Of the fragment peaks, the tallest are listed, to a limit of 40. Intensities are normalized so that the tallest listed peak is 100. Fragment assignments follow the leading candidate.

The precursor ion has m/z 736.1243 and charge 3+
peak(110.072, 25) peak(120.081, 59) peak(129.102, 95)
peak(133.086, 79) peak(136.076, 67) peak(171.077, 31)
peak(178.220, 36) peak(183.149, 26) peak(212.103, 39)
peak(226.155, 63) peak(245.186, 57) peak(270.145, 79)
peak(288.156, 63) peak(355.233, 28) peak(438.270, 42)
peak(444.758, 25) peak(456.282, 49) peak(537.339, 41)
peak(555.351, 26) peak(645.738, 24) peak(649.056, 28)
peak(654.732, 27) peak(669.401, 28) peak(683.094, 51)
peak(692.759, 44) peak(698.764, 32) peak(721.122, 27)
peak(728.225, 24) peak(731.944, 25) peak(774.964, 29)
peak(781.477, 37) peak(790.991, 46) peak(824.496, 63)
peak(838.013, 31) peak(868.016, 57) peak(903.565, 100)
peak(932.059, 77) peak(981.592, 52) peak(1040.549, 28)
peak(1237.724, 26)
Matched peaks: y2 (245.186); y15 2+ (790.991); y17 2+ (903.565); b3 (288.156); b15 2+ (774.964); b16 2+ (824.496); b17 2+ (868.016); b18 2+ (932.059); b19 2+ (981.592); b2-H2O (171.077); b3-H2O (270.145); int ALVA (355.233)
Peptide candidates:
1) TSVLPKPALVASRVEVSKVLI (0.90)
Modified residues: none | Calculated mass: 2205.3460 Da | Explained intensity: 38% | Cleavages seen: 8 of 20 | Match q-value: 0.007 | Protein match: Carbamoyl-phosphate synthase [ammonia], mitochondrial (CPS1, P31327) | Location: 407-427 | Protein's organism: Homo sapiens | Neutral mass: 2205.351 Da

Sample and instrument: Species: Homo sapiens. Conditions of this sample: extract: HLA-I bound peptides (immunoprecipitation). No enzymatic digestion preceded the measurement of these peptides. Spectra were recorded on Orbitrap Fusion Lumos using HCD fragmentation.